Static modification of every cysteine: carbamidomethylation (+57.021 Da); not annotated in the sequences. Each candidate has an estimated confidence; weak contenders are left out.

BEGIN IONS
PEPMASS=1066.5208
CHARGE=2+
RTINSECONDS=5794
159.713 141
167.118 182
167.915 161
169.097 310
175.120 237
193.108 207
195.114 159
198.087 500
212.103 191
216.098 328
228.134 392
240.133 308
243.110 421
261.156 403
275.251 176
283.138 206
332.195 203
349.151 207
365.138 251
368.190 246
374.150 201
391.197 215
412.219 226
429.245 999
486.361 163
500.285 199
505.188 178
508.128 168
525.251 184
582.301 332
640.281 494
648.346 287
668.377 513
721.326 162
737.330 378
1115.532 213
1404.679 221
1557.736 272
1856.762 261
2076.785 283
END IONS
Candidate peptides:
  GSAVAMGGPPPPQAMDPAAPANK (90%)
Cleavages seen: 7 of 22
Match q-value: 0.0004
Precursor neutral mass: 2131.027 Da
Peak assignments: y4 (429.245); y7 (668.377); b3-H2O (198.087); y2 (261.156); b3 (216.098); internal-PAA (240.133); b5-H2O (368.190); y4-NH3 (412.219); y14 (1404.679); internal-PAN (283.138); y3 (332.195); y5 (500.285); internal-GGP (212.103); internal-PPQAM (525.251)

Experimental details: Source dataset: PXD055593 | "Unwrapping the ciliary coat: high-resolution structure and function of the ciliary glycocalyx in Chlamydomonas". Taxonomy: Chlamydomonas reinhardtii. Recorded for this sample: strain: M32; genotype: wild type; material: isolated cilia. Protein digestion was performed with trypsin. The instrument was Q Exactive HF, and the fragmentation method was HCD.